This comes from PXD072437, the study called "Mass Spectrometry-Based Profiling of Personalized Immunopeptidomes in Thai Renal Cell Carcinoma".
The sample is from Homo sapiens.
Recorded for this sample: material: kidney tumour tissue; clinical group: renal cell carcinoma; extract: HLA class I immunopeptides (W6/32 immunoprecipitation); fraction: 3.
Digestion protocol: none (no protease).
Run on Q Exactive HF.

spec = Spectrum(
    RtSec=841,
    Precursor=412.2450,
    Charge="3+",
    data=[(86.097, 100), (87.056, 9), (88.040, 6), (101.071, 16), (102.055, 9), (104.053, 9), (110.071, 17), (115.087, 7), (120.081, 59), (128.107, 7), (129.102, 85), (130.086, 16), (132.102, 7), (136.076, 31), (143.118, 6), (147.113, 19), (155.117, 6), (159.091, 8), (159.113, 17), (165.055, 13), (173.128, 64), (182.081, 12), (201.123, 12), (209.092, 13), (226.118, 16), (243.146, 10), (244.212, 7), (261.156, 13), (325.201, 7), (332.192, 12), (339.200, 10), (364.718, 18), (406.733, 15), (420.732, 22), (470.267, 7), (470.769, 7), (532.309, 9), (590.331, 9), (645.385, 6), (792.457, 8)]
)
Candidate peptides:
1. TVNKFLSLANK (confident, 99%)
Chemical formula: C56H95N15O16
Precursor mass error: +4.1 ppm
Bond coverage: 7 of 10
Protein match: U3 small nucleolar RNA-associated protein NOL7 (NOL7, Q9UMY1)
Residues: 207-217
Protein's organism: Homo sapiens
Residues whose order the peaks leave open: T1-V2, N3-K4, S7-L8
Fragment matches: y1 = 147.113; y2 = 261.156; y3 = 332.192; y5 = 532.309; y6 = 645.385; y7 = 792.457; b2 = 201.123; b5 = 590.331; y1-18 = 129.102; y1-17 = 130.086; y2-18 = 243.146; a2 = 173.128; immonium L/I = 86.097; immonium N = 87.056; immonium F = 120.081